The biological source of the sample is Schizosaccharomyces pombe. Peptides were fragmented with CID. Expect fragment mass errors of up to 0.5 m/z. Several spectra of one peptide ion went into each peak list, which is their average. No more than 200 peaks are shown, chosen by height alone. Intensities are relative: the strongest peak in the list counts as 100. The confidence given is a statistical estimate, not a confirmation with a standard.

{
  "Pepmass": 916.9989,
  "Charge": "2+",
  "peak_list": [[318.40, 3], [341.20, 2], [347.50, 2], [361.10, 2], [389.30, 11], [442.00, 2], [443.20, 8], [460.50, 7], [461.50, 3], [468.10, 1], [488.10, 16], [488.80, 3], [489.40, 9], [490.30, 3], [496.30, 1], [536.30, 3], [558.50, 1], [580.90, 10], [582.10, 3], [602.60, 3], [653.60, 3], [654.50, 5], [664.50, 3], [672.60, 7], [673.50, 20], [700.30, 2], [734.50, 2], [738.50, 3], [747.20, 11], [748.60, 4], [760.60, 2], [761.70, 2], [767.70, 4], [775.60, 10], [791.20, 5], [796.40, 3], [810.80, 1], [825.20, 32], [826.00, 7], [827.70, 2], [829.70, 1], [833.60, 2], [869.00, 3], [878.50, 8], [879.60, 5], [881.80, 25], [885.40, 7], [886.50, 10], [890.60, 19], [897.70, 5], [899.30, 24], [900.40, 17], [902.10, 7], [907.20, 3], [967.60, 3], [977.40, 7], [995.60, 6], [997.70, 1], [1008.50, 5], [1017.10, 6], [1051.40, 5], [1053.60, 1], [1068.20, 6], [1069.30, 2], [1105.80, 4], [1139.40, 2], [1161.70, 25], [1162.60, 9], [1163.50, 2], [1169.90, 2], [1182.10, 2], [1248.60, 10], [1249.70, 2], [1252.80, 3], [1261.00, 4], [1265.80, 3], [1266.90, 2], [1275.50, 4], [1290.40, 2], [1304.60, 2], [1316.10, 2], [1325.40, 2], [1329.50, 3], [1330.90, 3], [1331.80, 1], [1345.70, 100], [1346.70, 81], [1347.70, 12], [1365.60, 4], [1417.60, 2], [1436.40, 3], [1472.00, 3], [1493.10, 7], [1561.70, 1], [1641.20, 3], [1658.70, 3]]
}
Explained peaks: y4+ (536.30); y7+ (878.50); y8+ (977.40); y8++ (489.40); y10+ (1161.70); y11+ (1248.60); y12+ (1345.70); y12++ (673.50); y14++ (775.60); y15++ (825.20); b5+ (488.10); b16+ (1658.70); b7-H2O+ (654.50); y13++ or y6-H2O+ (747.20); y7+ M+1 (879.60); y10+ M+1 (1162.60); y11+ M+1 (1249.70); y12+ M+1 (1346.70)
Leading candidate: LAVGFPSPSVLNDTLFR
Conf.: confident
Mods: none | Elemental formula: C85H133N21O24 | Monoisotopic mass: 1831.9832 Da | Share of listed intensity explained: 50% | Backbone bonds with an ion: 9 of 16 | Protein's organism: Schizosaccharomyces pombe | Order not shown by the fragments: L1-A2, G4-F5, P8-S9, L11-D13, T14-F16